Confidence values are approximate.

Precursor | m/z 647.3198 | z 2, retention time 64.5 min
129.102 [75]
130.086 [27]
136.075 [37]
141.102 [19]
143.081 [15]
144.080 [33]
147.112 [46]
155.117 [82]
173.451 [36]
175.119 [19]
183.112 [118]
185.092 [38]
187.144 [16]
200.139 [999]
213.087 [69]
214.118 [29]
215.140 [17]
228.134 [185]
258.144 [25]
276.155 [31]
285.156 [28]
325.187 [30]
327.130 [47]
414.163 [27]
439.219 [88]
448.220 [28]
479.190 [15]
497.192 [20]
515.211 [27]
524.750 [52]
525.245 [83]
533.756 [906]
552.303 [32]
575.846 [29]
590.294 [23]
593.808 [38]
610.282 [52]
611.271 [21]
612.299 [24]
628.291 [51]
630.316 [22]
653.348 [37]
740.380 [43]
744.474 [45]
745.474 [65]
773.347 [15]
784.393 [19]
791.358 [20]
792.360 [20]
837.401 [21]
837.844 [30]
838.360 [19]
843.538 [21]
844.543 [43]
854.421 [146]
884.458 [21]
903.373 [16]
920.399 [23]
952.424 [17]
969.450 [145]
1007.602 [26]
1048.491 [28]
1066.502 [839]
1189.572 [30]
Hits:
1) NLPDNSTIYEK (very high, 99%)
Molecular formula: C56H88N14O21; Theoretical neutral mass: 1292.6248 Da; Explained intensity: 80%; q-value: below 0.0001; Source protein: DegT/DnrJ/EryC1/StrS aminotransferase family protein (CLOSTASPAR_01057, C0CVQ4); Organism: [Clostridium] asparagiforme
Assignments: {"129.102": "y(1)-H2O", "130.086": "y(1)-NH3", "136.075": "imm Y", "147.112": "y(1)", "185.092": "int PD-CO", "187.144": "int TI-CO", "200.139": "a(2)", "213.087": "int PD", "215.140": "int TI", "228.134": "b(2)", "258.144": "y(2)-H2O", "276.155": "y(2)", "325.187": "b(3)", "327.130": "int PDN", "414.163": "int PDNS", "439.219": "y(3)", "515.211": "int PDNST", "524.750": "y(9)-H2O²⁺", "525.245": "y(9)-NH3²⁺", "533.756": "y(9)²⁺", "552.303": "y(4)", "590.294": "y(10)²⁺", "628.291": "int PDNSTI", "653.348": "y(5)", "740.380": "y(6)", "837.401": "b(8)-H2O", "854.421": "y(7)", "952.424": "y(8)-NH3", "969.450": "y(8)", "1048.491": "y(9)-H2O", "1066.502": "y(9)"}

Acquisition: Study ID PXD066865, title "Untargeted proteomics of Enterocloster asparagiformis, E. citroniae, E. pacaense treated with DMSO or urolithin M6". Anaerobic cultures treated 4 h with 50 µM urolithin M6 or DMSO; cells pelleted, PBS-washed, sonicated in Tris/NaCl lysis buffer with protease inhibitors; soluble proteins analysed by untargeted LC-MS/MS on an Orbitrap Fusion. Experimental condition: material: cell lysate; treatment: vehicle (DMSO); time: 4 h. The proteins underwent trypsin digestion. Instrument of acquisition: Orbitrap Fusion.